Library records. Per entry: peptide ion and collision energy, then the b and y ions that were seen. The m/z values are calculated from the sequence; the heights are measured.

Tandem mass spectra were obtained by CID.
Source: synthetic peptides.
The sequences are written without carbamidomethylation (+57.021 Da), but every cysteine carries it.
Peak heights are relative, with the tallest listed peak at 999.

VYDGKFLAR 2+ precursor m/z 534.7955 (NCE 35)
175.12 (333) y1
246.16 (67) y2
263.14 (200) b2
346.22 (266) y6²⁺
355.68 (133) b6²⁺
359.24 (200) y3
378.17 (200) b3
403.73 (932) y7²⁺
435.19 (333) b4
485.26 (999) y8²⁺
506.31 (799) y4
563.28 (133) b5
634.40 (200) y5
691.42 (599) y6
710.35 (133) b6
806.45 (932) y7
894.47 (200) b8

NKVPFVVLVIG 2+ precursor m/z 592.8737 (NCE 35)
189.12 (30) y2
243.15 (20) b2
342.21 (30) b3
392.74 (20) b7²⁺
401.28 (40) y4
449.28 (220) b8²⁺
498.82 (999) b9²⁺
500.34 (50) y5
535.85 (20) y10²⁺
555.36 (989) b10²⁺
685.40 (60) b6
784.47 (110) b7
843.53 (40) y8
897.56 (80) b8
942.60 (20) y9
996.62 (160) b9

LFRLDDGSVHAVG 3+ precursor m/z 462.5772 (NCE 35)
175.11 (34) y2
241.64 (34) y5²⁺
246.14 (11) y3
261.16 (45) b2
285.16 (22) y6²⁺
313.67 (34) y7²⁺
323.19 (168) b5²⁺
371.18 (56) y8²⁺
380.70 (269) b6²⁺
383.20 (79) y4
409.21 (123) b7²⁺
417.26 (146) b3
428.69 (999) y9²⁺
482.27 (135) y5
563.29 (404) y11²⁺
569.30 (45) y6
570.79 (168) b10²⁺
606.31 (696) b11²⁺
626.33 (202) y7
636.82 (494) y12²⁺
645.37 (67) b5
655.85 (584) b12²⁺
741.35 (67) y8
760.40 (79) b6
856.38 (11) y9

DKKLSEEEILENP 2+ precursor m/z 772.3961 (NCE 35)
230.11 (10) y2
244.13 (10) b2
359.16 (10) y3
372.22 (20) b3
472.24 (30) y4
485.31 (30) b4
536.78 (20) b9²⁺
572.34 (20) b5
585.32 (30) y5
593.32 (40) b10²⁺
650.84 (30) y11²⁺
657.84 (140) b11²⁺
701.38 (80) b6
714.88 (999) y12²⁺
830.43 (50) b7
959.47 (40) b8
1072.55 (130) b9
1185.64 (100) b10
1300.66 (20) y11
1314.68 (140) b11
1428.76 (20) y12

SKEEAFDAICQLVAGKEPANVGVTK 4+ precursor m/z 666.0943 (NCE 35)
216.13 (10) b2
345.18 (20) b3
393.23 (130) y8²⁺
404.25 (80) y4
439.70 (50) b8²⁺
457.75 (20) y9²⁺
474.22 (20) b4
496.24 (40) b9²⁺
503.32 (30) y5
504.29 (10) y15³⁺
521.80 (20) y10²⁺
545.26 (40) b5
550.31 (759) y11²⁺
557.63 (210) y16³⁺
576.26 (70) b10²⁺
583.29 (50) b16³⁺
585.83 (789) y12²⁺
595.33 (110) y17³⁺
617.36 (130) y6
619.01 (40) y18³⁺
626.31 (80) b17³⁺
635.36 (999) y13²⁺
640.28 (110) b11²⁺
657.35 (80) y19³⁺
658.66 (20) b18³⁺
682.34 (50) b19³⁺
688.40 (120) y7
692.33 (300) b6
696.83 (240) b12²⁺
706.37 (30) y20³⁺
720.35 (20) b20³⁺
730.05 (10) y21³⁺
746.36 (260) b13²⁺
753.38 (30) b21³⁺
755.93 (220) y15²⁺
772.38 (50) b22³⁺
781.88 (220) b14²⁺
785.45 (180) y8
807.35 (40) b7
810.39 (20) b15²⁺
835.95 (350) y16²⁺
874.44 (60) b16²⁺
878.39 (130) b8
892.49 (80) y17²⁺
914.49 (20) y9
928.01 (20) y18²⁺
938.96 (200) b17²⁺
985.52 (20) y19²⁺
991.47 (120) b9
1023.00 (10) b19²⁺
1080.03 (20) b20²⁺
1151.50 (30) b10
1159.10 (20) y22²⁺